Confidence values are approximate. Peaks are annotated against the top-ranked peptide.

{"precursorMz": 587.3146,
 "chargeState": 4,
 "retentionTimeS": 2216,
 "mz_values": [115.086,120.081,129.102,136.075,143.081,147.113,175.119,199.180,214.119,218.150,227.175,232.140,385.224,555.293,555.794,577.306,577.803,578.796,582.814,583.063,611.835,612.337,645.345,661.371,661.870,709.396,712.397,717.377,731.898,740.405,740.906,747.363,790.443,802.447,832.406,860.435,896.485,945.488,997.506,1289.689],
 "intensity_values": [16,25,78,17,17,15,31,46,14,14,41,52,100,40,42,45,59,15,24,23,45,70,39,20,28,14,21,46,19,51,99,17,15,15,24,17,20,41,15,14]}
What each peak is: 120.081 is immonium F, 129.102 is y1-H2O, 147.113 is y1, 214.119 is internal AAA, 218.150 is y2, 555.293 is b7, 577.803 is b13++, 582.814 is p-H2O++++, 583.063 is p-NH3++++, 645.345 is y11++, 709.396 is y12++, 802.447 is y14++, 896.485 is y16++, 1289.689 is y11
Candidate: QAAAAAASTSVKPIFSRDLNEAK, 0.90
Modified residues: none; Chemical formula: C101H168N30O34; Calculated monoisotopic mass: 2345.2339 Da; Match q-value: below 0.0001; Protein match: NADH dehydrogenase [ubiquinone] 1 alpha subcomplex subunit 6 (Ndufa6, Q9CQZ5); Protein positions: 10-32; Protein's organism: Mus musculus; Measured neutral mass: 2345.229 Da

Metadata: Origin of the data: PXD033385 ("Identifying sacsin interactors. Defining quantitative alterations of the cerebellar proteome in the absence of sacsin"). The study's record names Homo sapiens and Mus musculus. For digestion, trypsin was used. The peptide ions were fragmented by HCD.